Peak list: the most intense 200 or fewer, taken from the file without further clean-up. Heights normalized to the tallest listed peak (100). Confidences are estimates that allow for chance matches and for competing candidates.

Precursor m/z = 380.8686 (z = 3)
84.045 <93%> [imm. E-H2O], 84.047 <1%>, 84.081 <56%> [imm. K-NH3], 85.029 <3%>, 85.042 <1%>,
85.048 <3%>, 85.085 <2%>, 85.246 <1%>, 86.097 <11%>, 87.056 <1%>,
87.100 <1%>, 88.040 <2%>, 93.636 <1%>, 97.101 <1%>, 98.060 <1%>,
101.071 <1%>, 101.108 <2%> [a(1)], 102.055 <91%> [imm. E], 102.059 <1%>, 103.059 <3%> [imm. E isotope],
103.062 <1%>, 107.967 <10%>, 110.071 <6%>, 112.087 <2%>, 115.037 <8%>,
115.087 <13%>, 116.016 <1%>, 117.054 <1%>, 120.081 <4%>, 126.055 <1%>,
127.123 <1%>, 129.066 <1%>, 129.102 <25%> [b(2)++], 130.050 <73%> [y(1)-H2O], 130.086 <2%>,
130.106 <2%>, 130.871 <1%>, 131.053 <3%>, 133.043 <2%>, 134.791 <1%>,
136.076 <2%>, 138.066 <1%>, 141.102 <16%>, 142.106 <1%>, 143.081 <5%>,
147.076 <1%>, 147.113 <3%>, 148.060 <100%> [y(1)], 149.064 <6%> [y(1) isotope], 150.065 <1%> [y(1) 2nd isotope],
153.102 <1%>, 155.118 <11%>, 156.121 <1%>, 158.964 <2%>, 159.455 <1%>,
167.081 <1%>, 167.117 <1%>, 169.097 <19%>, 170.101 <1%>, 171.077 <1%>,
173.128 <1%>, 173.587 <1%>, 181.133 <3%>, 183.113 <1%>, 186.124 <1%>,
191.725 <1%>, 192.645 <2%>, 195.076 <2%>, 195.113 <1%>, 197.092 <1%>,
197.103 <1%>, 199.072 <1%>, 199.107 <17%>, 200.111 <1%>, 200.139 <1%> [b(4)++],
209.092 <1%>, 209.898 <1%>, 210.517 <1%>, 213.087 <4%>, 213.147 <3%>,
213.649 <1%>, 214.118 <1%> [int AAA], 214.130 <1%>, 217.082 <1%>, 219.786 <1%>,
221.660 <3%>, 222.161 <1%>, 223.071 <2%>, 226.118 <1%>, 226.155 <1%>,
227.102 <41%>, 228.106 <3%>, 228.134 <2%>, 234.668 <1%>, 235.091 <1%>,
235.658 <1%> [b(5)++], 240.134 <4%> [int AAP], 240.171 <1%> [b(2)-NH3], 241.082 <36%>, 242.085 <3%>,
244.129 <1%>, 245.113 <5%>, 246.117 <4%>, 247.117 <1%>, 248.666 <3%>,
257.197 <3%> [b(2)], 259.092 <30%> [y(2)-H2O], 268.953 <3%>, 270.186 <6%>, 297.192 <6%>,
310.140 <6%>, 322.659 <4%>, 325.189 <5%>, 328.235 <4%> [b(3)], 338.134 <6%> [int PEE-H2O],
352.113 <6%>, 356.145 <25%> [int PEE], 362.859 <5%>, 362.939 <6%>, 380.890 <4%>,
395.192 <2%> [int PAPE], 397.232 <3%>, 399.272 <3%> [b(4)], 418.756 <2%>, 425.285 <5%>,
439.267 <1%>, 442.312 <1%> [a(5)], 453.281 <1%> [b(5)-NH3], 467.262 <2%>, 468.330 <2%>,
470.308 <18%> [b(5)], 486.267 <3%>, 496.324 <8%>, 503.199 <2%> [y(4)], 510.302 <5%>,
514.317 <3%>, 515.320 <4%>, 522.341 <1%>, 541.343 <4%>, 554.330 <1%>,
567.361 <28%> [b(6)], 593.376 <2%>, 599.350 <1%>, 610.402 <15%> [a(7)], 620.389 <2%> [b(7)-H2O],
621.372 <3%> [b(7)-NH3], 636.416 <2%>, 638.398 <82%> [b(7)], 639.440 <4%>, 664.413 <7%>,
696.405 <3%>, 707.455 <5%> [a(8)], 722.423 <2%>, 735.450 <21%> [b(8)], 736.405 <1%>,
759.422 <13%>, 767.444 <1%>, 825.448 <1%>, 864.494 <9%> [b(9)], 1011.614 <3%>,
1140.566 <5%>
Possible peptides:
- KKAAAPAPEEE (very strong, 99%)
Molecular formula: C49H81N13O18
Calculated mass: 1139.5823 Da
Precursor mass error: +1.5 ppm
Explained intensity: 62%
Cleavages seen: 9 of 10
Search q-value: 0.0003
Order not shown by the fragments: none

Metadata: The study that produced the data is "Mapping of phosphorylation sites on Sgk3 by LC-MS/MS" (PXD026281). The biological source of the sample is Homo sapiens. Conditions of this sample: strain: HEK 293T cells (expression host); material: purified recombinant Sgk3 protein; extract: GluC digest. The digestion used Glu-C. These spectra were measured on Q Exactive. Where isotope peaks gave a fragment's charge, it was converted to its singly charged m/z.